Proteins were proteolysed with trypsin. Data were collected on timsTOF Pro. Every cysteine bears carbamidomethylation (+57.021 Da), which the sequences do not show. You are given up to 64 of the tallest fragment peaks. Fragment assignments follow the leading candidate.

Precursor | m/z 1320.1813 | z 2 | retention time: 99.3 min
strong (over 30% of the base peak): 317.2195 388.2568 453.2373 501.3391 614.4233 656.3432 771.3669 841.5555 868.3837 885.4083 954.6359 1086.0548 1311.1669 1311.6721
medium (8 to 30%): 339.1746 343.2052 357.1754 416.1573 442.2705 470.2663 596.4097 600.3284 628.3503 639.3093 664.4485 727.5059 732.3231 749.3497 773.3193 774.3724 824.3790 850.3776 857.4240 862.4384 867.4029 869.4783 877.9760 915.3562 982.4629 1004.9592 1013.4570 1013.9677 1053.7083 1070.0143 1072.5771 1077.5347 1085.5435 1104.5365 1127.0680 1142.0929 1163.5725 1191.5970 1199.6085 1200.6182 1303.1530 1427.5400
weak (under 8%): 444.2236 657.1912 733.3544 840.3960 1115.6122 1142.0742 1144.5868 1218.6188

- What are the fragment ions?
  317.2195,y3 +LGK
388.2568,y4 +A
501.3391,y5 +I
614.4233,y6 +L
727.5059,y7 +I
841.5555,y8 +N
954.6359,y9 +L
1053.7083,y10 +V
877.9760,y16++
1085.5435,y19++ +WDN
1142.0929,y20++ +I
1199.6085,y21++ +D
357.1754,b3 +QLD
470.2663,b4 +I
656.3432,b5 +W
771.3669,b6 +D
885.4083,b7 +N
982.4629,b8 +P
453.2373,b4-NH3
639.3093,b5-NH3
867.4029,b7-H2O
868.3837,b7-NH3
1311.1669,precursor-H2O++
1311.6721,precursor-NH3++
416.1573,int. WDN
1086.0548,y19++ isotope

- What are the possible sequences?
    QLDIWDNPNCTNDVLNILIALGK (confident, 99%)

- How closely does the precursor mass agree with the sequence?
  Theory gives m/z 1320.1785; the error is then +2.1 ppm.

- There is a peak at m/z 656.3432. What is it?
  That peak, m/z 656.3432, is b5: the first 5 residues (QLDIW), charge 1+.

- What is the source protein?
  Fungal lipase-type domain-containing protein (XAT740_LOCUS723, A0A813PNT2, Adineta ricciae), residues 656 to 678; the same sequence is also encoded elsewhere (other genes: 3).

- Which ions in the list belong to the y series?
  y3, y4, y5, y6, y7, y8, y9, y10, y16, y19, y20 and y21.